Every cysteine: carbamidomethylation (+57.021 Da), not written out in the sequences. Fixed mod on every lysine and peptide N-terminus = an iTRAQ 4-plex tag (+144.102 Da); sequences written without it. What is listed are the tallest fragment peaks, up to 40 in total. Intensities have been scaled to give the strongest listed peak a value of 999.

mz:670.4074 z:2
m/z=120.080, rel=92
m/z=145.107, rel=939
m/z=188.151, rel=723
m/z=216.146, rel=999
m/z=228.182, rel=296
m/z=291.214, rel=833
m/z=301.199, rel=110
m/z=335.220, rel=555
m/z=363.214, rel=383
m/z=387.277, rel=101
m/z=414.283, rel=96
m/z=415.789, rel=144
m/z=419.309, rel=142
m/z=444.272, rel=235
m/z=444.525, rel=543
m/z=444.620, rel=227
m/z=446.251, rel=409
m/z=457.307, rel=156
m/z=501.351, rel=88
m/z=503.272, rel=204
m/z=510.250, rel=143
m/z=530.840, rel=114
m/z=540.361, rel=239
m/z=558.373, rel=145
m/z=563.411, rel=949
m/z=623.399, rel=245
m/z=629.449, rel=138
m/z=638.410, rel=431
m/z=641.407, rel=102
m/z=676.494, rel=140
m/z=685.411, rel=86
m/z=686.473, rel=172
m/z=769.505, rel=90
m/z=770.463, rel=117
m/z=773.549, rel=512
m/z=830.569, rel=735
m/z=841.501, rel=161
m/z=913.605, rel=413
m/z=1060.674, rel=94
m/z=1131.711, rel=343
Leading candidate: AFM[Oxidation]GPLKK
Est. probability: 99%
Modifications: oxidation on M3 | Chemical formula: C54[13C]9H106N13[15N]3O13S | Monoisotopic mass: 1338.8059 Da | Precursor error: -4.2 ppm | Intensity explained: 71% | Precursor neutral mass: 1338.800 Da
Peak identities:
216.146,b1
563.411,y2
145.107,cleaved tag
291.214,y1
830.569,y5
188.151,a1
335.220,a2
773.549,y4
638.410,prec-64^2
913.605,y6-64
446.251,b3-64
363.214,b2
540.361,internal-GPLK
503.272,b4-64
415.789,y5^2
510.250,b3
676.494,y3
387.277,y4^2
1060.674,y7-64
120.080,Imm-F

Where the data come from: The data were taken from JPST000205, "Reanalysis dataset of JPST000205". Derived from Homo sapiens. Experimental condition: strain: HCT116; material: cells; health: colorectal cancer; itraq mix: metastatic clone (116, 117) vs non-metastatic parent clone (114, 115). For digestion, trypsin was used. Data were collected on LTQ Orbitrap Velos.